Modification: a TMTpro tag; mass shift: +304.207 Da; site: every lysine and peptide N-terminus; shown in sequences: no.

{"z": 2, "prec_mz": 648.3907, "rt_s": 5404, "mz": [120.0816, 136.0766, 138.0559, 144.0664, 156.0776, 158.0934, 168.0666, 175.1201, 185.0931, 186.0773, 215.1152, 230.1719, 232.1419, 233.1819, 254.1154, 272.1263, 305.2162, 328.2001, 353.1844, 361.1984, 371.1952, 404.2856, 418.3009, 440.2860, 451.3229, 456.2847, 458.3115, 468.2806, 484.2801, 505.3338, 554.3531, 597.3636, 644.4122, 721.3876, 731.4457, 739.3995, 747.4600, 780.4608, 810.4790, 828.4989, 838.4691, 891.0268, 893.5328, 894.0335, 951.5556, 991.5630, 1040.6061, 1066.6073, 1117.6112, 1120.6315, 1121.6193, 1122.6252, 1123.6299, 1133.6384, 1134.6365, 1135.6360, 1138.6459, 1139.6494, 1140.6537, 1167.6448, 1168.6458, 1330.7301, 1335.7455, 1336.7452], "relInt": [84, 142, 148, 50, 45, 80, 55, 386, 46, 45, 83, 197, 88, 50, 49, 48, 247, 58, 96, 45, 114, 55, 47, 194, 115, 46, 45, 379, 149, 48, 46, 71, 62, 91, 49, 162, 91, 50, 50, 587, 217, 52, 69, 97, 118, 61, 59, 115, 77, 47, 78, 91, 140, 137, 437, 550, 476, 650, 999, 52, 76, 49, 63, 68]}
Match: YPSSVLLGR, probability 99%
Molecular formula: C53[13C]7H99N13[15N]2O16; Calculated mass: 1294.7570 Da; Error: +7.6 ppm; Backbone bonds with an ion: 8 of 8; Protein: Reticulon-3 (Rtn3, Q9ES97); Residues: 292-300; Species: Mus musculus; Precursor neutral mass: 1294.767 Da; Residues whose order the peaks leave open: none
Interpreted peaks: 175.1201 (y1) | 232.1419 (y2) | 458.3115 (y4) | 644.4122 (y6) | 731.4457 (y7) | 828.4989 (y8) | 468.2806 (b1) | 739.3995 (b4) | 838.4691 (b5) | 951.5556 (b6) | 158.0934 (y1-NH3) | 215.1152 (y2-NH3) | 328.2001 (y3-NH3) | 721.3876 (b4-H2O) | 440.2860 (a1) | 810.4790 (a5) | 254.1154 (int PSS-H2O) | 272.1263 (int PSS) | 371.1952 (int PSSV) | 484.2801 (int PSSVL) | 597.3636 (int PSSVLL) | 136.0766 (immonium Y) | 305.2162 (tag ion)

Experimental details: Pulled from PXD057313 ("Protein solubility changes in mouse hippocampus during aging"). Species: Mus musculus. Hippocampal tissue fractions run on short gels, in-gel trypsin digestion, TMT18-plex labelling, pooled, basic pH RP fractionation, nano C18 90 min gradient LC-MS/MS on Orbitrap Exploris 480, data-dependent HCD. Proteins were digested with trypsin. The fragmentation method was HCD, and the measurements were made on Orbitrap Exploris 480.